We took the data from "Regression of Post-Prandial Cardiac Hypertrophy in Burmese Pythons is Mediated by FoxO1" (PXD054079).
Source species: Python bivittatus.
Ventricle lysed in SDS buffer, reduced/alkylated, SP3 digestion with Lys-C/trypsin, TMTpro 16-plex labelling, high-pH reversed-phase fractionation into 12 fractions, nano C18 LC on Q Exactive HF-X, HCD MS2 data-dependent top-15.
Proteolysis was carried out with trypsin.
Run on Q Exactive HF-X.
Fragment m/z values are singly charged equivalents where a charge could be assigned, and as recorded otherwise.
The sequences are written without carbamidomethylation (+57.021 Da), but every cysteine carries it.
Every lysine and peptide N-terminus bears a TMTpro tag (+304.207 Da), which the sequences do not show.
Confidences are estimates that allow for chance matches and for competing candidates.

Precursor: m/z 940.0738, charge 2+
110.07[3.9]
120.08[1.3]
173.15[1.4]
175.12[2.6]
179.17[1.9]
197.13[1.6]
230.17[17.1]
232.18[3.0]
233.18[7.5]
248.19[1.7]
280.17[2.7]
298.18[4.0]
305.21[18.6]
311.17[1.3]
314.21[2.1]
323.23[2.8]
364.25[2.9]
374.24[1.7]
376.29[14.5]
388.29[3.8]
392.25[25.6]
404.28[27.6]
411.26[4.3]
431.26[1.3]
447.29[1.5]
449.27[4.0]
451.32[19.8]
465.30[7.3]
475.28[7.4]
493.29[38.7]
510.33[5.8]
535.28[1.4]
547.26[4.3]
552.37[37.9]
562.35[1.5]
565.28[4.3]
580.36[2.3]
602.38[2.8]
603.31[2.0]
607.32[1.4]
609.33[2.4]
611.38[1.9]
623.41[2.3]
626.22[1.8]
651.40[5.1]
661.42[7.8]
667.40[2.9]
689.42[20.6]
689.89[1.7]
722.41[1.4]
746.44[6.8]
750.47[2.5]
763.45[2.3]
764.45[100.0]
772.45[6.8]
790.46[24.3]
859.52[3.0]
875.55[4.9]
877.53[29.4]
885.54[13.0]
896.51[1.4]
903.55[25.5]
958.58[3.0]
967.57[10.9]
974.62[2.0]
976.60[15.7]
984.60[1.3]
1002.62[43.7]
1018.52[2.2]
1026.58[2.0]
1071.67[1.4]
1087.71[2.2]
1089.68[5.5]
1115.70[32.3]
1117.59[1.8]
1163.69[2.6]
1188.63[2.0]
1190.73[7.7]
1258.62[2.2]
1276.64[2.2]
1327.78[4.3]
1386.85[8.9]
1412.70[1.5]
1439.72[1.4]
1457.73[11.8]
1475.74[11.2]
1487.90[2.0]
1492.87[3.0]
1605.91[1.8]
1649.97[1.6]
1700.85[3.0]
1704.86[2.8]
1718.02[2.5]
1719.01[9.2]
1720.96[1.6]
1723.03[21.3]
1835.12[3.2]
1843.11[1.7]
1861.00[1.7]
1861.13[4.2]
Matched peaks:
mz,ion
451.32,y1 +K
552.37,y2 +T
667.40,y3 +D
764.45,y4 +P
877.53,y5 +L
976.60,y6 +V
1089.68,y7 +I
1190.73,y8 +T
1386.85,y10 +PV
1487.90,y11 +T
392.25,b1 +S
493.29,b2 +T
689.42,b4 +PV
790.46,b5 +T
903.55,b6 +I
1002.62,b7 +V
1115.70,b8 +L
1327.78,b10 +PD
746.44,y4-H2O
859.52,y5-H2O
958.58,y6-H2O
1071.67,y7-H2O
475.28,b2-H2O
772.45,b5-H2O
885.54,b6-H2O
984.60,b7-H2O
364.25,a1
465.30,a2
562.35,a3
661.42,a4
875.55,a6
974.62,a7
1087.71,a8
197.13,internal PV
280.17,internal TPV-H2O
298.18,internal TPV
314.21,internal VTI
411.26,internal PVTI
510.33,internal PVTIV
623.41,internal PVTIVL
305.21,cleaved tag
Peptide: STPVTIVLPDTK - 99%
Modified residues: only the fixed ones | Elemental formula: C73[13C]14H149N15[15N]4O25 | Monoisotopic mass: 1878.1323 Da | Precursor error: +0.4 ppm | Bonds covered: 10 of 11 | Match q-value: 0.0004 | Source protein: 116 kDa U5 small nuclear ribonucleoprotein component (EFTUD2, A0A9F2N6V5) | Location: 183-194 | Protein's organism: Python bivittatus | Observed mass: 1878.133 Da